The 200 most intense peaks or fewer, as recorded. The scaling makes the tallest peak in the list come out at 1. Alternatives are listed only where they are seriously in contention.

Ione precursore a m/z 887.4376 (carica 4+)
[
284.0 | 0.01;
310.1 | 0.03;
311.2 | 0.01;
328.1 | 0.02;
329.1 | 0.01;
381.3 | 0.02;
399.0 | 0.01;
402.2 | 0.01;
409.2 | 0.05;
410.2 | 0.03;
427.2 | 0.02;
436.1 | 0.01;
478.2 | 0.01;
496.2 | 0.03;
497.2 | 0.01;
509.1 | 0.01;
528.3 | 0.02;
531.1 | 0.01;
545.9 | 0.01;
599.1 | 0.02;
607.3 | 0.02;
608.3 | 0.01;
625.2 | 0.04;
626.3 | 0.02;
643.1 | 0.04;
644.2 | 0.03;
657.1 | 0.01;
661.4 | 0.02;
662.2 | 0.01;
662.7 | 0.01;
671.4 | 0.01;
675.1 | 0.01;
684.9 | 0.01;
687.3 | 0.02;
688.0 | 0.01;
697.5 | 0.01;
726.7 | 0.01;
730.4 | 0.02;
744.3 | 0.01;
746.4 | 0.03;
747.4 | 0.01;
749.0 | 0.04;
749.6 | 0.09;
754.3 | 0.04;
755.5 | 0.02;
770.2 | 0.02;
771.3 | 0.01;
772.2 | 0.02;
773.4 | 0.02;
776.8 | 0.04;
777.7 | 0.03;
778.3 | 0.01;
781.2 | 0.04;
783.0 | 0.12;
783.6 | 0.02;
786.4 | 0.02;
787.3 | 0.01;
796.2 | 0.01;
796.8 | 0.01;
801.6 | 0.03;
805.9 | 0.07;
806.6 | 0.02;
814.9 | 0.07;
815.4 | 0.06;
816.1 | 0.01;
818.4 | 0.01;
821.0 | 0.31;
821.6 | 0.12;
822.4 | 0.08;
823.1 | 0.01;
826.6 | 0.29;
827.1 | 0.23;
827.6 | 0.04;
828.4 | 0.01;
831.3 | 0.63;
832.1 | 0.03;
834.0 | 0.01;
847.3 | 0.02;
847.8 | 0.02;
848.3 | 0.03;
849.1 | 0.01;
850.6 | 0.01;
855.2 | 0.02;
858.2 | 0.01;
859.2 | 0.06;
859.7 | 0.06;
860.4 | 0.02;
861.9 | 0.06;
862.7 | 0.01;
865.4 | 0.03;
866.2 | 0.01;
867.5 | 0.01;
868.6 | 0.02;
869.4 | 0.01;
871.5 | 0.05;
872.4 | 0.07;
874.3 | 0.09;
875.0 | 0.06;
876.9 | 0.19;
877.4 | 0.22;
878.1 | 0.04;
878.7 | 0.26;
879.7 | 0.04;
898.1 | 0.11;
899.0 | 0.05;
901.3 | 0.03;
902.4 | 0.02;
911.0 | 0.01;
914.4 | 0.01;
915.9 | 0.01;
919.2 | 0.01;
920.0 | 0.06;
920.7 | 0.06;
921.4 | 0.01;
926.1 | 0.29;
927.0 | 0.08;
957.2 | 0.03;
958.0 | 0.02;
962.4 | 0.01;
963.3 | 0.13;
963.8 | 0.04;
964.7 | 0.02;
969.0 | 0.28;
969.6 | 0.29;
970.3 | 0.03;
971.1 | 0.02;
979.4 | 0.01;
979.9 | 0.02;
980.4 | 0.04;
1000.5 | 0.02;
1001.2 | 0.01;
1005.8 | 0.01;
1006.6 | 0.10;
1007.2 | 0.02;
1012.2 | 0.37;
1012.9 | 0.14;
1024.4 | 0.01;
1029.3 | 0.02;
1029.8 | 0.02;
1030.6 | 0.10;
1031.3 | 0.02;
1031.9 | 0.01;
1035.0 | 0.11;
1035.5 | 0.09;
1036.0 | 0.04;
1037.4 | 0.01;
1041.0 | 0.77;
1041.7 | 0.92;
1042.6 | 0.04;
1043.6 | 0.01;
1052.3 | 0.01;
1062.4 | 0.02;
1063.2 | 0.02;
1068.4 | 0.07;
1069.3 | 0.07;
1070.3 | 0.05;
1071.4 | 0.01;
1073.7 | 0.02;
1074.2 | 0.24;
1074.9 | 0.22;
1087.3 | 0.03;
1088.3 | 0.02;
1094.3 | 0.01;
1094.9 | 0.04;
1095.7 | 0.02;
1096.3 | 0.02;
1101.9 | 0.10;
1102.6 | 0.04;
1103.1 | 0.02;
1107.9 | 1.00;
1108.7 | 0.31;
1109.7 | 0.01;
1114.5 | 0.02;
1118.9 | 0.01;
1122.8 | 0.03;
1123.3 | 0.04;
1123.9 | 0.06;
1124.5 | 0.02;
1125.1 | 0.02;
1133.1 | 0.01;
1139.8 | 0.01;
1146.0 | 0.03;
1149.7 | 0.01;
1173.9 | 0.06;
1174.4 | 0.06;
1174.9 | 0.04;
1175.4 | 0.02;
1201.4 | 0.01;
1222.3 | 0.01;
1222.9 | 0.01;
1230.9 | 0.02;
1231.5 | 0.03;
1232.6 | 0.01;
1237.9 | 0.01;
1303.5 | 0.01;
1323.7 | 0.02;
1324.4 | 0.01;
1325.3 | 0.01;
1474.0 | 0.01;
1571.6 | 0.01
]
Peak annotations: 871.5: y7, 898.1: y16(2+), 783.0: y21(3+), 821.0: y22(3+) +N, 926.1: y24(3+) +EW, 969.0: y25(3+) +E, 1012.2: y26(3+) +E, 1041.0: y27(3+) +S, 1074.2: y28(3+) +V, 1107.9: y29(3+) +T, 328.1: b3 +ILT, 876.9: b15(2+), 1035.0: y27-H2O(3+)
Call: ILTVSEEEWNTGETYTCVVAHEALPNRVTER (high)
PTMs: none
Elemental formula: C153H240N42O53S
Monoisotopic mass: 3545.7097 Da
Precursor mass error: +3.3 ppm
Intensity explained: 32%
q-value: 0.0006
Protein match: Immunoglobulin heavy constant mu (IGHM, P01871)
Location: 397-427
Taxon: Homo sapiens
Observed mass: 3545.721 Da
Peptide ends: one end was not made by the enzyme
Order not fixed by the main ion series: E8-W9, T11-Y15, T16-L24, P25-R31

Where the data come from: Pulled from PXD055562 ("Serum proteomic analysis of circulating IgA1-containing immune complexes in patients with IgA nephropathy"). This one is from Homo sapiens. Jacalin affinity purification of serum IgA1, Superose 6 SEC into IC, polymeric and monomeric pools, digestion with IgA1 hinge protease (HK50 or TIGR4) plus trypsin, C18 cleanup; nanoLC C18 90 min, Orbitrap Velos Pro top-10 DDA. Protease for the digest: trypsin. Instrument | LTQ Orbitrap Velos. Low-resolution MS/MS; allow 0.5 m/z on fragment masses.